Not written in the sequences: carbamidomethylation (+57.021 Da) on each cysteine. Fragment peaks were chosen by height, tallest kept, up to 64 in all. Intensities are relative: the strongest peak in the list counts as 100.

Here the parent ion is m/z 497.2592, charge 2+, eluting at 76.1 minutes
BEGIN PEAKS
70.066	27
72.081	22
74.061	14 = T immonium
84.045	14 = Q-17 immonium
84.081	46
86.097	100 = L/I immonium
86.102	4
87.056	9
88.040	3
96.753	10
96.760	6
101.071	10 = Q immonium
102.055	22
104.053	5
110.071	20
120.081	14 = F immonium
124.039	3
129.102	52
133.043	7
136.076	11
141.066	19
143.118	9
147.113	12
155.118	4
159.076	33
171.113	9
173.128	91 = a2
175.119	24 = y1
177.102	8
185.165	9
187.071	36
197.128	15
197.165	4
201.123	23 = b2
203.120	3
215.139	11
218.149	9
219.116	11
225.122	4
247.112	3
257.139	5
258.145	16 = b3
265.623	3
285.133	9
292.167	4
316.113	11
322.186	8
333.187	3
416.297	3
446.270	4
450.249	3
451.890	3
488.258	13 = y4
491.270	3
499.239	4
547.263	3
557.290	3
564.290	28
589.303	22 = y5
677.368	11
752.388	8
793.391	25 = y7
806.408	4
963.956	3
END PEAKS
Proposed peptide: SLGFTGQQR
Match confidence: 0.98
Mods: none
Elemental formula: C42H68N14O14
Intensity explained: 39%
From protein: AH domain-containing protein (TRIADDRAFT_2519, B3RR81)
Neutral mass: 992.504 Da

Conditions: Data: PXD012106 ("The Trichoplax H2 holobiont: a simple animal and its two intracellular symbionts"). Sample organism: Trichoplax sp. H2. Sample details: material: whole animals. Protease used: trypsin. Mass spectrometer Q Exactive, fragmentation HCD.